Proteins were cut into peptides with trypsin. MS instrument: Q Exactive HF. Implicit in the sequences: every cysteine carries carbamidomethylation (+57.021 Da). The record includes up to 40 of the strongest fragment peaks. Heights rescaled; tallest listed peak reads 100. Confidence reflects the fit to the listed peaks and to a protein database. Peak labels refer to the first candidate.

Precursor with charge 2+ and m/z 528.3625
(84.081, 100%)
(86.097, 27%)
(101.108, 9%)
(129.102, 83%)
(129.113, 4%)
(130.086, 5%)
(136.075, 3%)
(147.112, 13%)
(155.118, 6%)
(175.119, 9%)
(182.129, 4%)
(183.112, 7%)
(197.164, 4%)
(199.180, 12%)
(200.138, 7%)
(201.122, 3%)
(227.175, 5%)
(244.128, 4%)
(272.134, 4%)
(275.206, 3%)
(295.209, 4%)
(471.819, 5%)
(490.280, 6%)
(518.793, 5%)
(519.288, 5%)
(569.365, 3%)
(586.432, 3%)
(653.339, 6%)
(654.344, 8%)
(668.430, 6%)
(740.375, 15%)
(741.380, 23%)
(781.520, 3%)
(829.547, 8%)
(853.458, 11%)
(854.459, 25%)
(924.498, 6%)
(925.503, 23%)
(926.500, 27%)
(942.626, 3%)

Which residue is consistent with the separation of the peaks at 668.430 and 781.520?
Peak-to-peak difference 113.090; matches leucine or isoleucine (L/I), residue mass 113.084.

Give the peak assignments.
147.11 -> y1 | 275.21 -> y2 | 586.43 -> y5 | 829.55 -> y7 | 942.63 -> y8 | 471.82 -> y8²⁺ | 227.18 -> b2 | 569.37 -> b5 | 668.43 -> b6 | 781.52 -> b7 | 129.10 -> y1-H2O | 130.09 -> y1-NH3 | 199.18 -> a2 | 84.08 -> Imm-K-NH3 | 86.10 -> Imm-L/I | 101.11 -> Imm-K

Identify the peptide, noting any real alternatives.
1. ILDKVVIKK: near certain, 99%